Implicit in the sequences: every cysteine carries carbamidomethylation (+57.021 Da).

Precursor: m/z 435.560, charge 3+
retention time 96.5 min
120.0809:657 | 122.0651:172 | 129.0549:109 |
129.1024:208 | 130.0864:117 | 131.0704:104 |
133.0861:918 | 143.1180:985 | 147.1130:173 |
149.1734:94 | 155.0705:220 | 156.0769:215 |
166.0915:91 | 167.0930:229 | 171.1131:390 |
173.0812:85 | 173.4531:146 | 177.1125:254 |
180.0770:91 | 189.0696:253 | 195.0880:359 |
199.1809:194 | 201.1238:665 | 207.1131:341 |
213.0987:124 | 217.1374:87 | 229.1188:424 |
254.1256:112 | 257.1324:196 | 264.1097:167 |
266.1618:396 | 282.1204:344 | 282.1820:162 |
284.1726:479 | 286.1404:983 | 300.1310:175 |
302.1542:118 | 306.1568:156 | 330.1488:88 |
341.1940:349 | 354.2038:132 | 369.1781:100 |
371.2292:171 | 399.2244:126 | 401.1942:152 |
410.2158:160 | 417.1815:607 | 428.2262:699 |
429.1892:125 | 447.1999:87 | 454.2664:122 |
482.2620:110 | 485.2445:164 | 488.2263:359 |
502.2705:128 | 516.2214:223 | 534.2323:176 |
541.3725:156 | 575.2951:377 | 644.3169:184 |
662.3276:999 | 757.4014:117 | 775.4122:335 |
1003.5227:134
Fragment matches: 147.1130 is y1, 284.1726 is y2, 341.1940 is y3, 428.2262 is y4, 575.2951 is y5, 662.3276 is y6, 775.4122 is y7, 1003.5227 is y9, 502.2705 is y9++, 189.0696 is b2, 302.1542 is b3, 417.1815 is b4, 129.1024 is y1-H2O, 130.0864 is y1-NH3, 266.1618 is y2-H2O, 410.2158 is y4-H2O, 644.3169 is y6-H2O, 757.4014 is y7-H2O, 264.1097 is int SGH-H2O, 282.1204 is int SGH, 286.1404 is int GID, 399.2244 is int GIDL, 429.1892 is int FSGH, 120.0809 is F immonium
Rank 1: MGIDLLSFSGHK
Estimated confidence: 99%
Formula: C58H93N15O17S; Calculated monoisotopic mass: 1303.6595 Da; Intensity explained: 47%; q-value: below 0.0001; Protein's organism: Fusobacterium nucleatum; Order not shown by the fragments: M1-G2

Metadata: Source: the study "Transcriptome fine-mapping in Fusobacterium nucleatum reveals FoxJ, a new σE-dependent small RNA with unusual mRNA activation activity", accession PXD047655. Species: Fusobacterium nucleatum subsp. nucleatum ATCC 23726. Gel band excision with in-gel trypsin digestion, or reduction/alkylation, acetone precipitation, Lys-C/trypsin digestion of total protein; nanoLC-MS/MS on Orbitrap Fusion ETD with EASY-nLC 1000; MaxQuant label-free quantification. Conditions of this sample: strain: ATCC 23726; material: cells; genome: NZ_CP028109.1. The enzyme used for digestion was trypsin. MS instrument: Orbitrap Fusion | fragmentation: HCD.